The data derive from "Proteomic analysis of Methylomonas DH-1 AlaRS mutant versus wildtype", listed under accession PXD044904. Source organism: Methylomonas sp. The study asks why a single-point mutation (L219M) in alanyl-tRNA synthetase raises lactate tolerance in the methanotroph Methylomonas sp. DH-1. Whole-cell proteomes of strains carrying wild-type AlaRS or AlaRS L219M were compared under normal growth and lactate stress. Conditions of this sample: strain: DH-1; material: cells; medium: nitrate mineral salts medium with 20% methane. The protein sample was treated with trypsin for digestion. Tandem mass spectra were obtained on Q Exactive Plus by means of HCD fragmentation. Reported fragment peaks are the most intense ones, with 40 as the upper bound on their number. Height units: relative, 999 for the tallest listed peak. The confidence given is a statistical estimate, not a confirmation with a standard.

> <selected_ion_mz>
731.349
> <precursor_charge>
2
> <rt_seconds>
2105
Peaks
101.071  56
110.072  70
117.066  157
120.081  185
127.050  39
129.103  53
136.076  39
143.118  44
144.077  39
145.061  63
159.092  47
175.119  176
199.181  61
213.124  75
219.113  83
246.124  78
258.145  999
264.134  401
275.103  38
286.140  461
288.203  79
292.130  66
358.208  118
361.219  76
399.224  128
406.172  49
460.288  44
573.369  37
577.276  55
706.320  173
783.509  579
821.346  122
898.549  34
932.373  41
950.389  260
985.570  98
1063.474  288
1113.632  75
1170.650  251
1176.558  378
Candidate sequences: {"(cam)-DILIEDEC(cam)ELR": 0.55, "D(cam)ILIEDEC(cam)ELR": 0.10, "another sequence or form": 0.35}
Precursor neutral mass: 1460.683 Da
Fragment assignments, taking the likeliest candidate:
145.061,a1
175.119,y1
258.145,a2
286.140,b2
288.203,y2
399.224,b3
577.276,y4
706.320,y5
821.346,y6
932.373,y7-H2O
950.389,y7
1063.474,y8
1176.558,y9